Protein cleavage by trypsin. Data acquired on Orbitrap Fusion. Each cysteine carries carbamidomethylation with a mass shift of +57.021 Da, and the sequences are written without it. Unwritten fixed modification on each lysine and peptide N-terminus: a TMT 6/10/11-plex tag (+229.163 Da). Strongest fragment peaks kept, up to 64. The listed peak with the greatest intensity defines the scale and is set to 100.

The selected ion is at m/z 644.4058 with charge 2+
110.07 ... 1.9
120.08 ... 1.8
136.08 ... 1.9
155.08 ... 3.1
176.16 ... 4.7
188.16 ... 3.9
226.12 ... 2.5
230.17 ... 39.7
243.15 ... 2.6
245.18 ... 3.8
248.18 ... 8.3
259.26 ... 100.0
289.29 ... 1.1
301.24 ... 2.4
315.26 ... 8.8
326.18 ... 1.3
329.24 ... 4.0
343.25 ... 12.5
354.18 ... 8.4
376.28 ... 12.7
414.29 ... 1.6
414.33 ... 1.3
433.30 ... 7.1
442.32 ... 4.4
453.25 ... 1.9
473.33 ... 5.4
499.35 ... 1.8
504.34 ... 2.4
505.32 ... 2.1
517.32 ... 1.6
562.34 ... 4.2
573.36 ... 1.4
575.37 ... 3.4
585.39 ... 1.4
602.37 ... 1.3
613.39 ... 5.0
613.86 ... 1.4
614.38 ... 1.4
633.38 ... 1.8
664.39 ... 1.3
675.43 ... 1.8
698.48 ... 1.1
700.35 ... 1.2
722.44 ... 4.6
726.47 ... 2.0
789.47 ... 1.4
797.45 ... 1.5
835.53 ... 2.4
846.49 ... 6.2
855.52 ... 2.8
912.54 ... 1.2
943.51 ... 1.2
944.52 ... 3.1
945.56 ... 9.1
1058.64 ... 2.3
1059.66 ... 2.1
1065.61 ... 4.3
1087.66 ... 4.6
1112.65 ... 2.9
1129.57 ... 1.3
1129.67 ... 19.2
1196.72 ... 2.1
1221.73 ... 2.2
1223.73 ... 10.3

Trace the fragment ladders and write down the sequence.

The neutral mass calculated from the precursor m/z 644.4058 and charge 2+ is 1286.797 Da.

The y series goes from the C-terminus, and its starting value is water plus a proton (19.018):
y1 376.28: +357.26 = K(+229.16)
y2 433.30: +57.02 = G
y3 562.34: +129.04 = E
y4 675.43: +113.09 = L/I
y5 789.47: +114.04 = N
y6 846.49: +57.02 = G
y7 945.56: +99.07 = V
Gap between the last y ion and the whole peptide (MH+): 342.24 = L/I with the terminal +229.16

b series (read from the N-terminus; start 1.007, a proton):
b1 343.25: +342.24 = L/I with the terminal +229.16
b2 442.32: +99.07 = V
b3 499.35: +57.03 = G
b4 613.39: +114.04 = N
b5 726.47: +113.08 = L/I
b6 855.52: +129.05 = E
b7 912.54: +57.02 = G
The last b ion falls 357.25 short of MH+ minus water, which corresponds to K(+229.16)

This spectrum was matched to IVGNIEGK, which has a computed mass of 1286.796 Da. Telling L from I takes more than these masses.

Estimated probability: 99%
Assigned peaks:
tag ion: 230.17
a1: 315.26
b1: 343.25
y1: 376.28
a2: 414.33
y2: 433.30
b2: 442.32
b3: 499.35
y3: 562.34
a4: 585.39
b4: 613.39
y4: 675.43
a5: 698.48
b5: 726.47
y5: 789.47
y6: 846.49
b6: 855.52
b7: 912.54
y7: 945.56